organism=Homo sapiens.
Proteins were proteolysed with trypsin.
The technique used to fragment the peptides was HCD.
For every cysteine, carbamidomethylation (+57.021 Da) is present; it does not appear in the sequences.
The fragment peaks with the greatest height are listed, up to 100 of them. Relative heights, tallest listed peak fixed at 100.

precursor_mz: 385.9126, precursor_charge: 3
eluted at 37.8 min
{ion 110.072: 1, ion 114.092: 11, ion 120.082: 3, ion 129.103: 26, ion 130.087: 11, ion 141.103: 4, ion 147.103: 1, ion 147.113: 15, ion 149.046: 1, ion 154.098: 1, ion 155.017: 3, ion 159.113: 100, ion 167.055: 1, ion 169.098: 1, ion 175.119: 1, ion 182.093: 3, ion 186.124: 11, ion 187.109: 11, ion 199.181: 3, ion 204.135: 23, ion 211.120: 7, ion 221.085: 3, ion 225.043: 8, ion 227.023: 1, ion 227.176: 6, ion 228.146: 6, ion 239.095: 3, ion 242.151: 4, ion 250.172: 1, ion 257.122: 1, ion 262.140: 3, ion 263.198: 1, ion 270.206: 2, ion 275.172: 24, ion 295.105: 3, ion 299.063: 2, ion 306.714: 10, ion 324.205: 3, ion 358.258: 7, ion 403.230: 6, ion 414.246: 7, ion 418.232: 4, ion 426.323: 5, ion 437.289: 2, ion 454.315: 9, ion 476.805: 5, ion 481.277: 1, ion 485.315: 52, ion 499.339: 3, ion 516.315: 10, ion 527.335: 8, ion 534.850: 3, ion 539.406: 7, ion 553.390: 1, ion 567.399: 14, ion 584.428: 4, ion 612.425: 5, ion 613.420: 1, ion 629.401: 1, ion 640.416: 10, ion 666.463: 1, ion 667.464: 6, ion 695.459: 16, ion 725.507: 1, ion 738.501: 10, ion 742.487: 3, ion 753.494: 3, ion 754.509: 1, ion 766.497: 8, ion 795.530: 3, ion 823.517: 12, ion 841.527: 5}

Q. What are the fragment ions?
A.
y1+ +K 147.113
y2+ +G 204.135
y3+ +A 275.172
y4+ +Q 403.230
y5+ +L 516.315
y6+ +L 629.401
y7+ +L 742.487
y9++ +AR 485.315
y10++ +V 534.850
b2+ +SV 187.109
b4+ +AR 414.246
b5+ +L 527.335
b6+ +L 640.416
b7+ +L 753.494
b9++ +QA 476.805
y1-H2O+ 129.103
y1-NH3+ 130.087
y2-H2O+ 186.124
b2-H2O+ 169.098
a2+ 159.113
a5+ 499.339
a6+ 612.425
a7+ 725.507
LL-CO internal 199.181
LL internal 227.176
AR internal 228.146
LQ internal 242.151
ARLL internal 454.315

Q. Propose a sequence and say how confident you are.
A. SVARLLLQAGK - 99%

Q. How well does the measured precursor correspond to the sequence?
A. m/z calculated: 385.9118. Resulting error: +2.1 ppm.

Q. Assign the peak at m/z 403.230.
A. The ion observed at m/z 403.230 is y4+. It represents the last 4 residues (QAGK), charge 1+.